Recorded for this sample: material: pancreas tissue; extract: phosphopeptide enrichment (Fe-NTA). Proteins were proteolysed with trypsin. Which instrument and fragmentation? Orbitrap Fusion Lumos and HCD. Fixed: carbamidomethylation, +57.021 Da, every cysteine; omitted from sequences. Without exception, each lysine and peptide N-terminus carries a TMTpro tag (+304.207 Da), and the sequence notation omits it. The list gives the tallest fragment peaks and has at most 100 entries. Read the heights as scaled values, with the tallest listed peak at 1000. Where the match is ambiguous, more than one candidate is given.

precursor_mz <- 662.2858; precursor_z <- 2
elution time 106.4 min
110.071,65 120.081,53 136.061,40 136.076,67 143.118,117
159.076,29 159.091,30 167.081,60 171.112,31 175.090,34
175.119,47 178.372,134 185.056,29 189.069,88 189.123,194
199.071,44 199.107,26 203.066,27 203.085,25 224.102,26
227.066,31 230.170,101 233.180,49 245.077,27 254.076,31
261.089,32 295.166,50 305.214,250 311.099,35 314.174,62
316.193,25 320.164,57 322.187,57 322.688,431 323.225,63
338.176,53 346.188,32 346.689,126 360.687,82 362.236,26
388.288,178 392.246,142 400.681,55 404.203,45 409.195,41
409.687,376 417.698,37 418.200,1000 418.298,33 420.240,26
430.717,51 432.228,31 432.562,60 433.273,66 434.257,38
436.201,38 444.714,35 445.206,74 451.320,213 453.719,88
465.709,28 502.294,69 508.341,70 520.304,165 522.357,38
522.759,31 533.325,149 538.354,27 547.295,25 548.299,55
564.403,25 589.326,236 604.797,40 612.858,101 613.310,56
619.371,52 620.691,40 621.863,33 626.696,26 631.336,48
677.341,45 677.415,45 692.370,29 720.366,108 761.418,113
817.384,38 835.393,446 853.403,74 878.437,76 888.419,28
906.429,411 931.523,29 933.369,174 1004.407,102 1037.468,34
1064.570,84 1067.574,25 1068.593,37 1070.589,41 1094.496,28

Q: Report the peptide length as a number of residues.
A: 9 residues long.

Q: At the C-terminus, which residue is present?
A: Leucine or isoleucine [L/I].

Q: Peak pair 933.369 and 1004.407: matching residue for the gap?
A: A residue mass of 71.037, that of alanine (A), matches the observed gap of 71.038.

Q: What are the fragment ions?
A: y(2) +GL at 189.123 | y(3) +M at 320.164 | b(1) +S at 392.246 | b(2) +Q at 520.304 | b(5) +S(+79.97)MD at 933.369 | b(6) +A at 1004.407 | y(2)-H2O at 171.112 | b(2)-H2O at 502.294 | b(3)-H3PO4 at 589.326 | b(4)-H3PO4 at 720.366 | b(5)-H3PO4 at 835.393 | b(6)-H3PO4 at 906.429 | b(7)-H3PO4 at 1037.468 | b(8)-H3PO4 at 1094.496 | cleaved tag at 305.214

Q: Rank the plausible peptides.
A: SQS(+79.97)MDAMGL, confident

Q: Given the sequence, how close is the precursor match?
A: Error -0.1 ppm vs. calculated m/z 662.2859.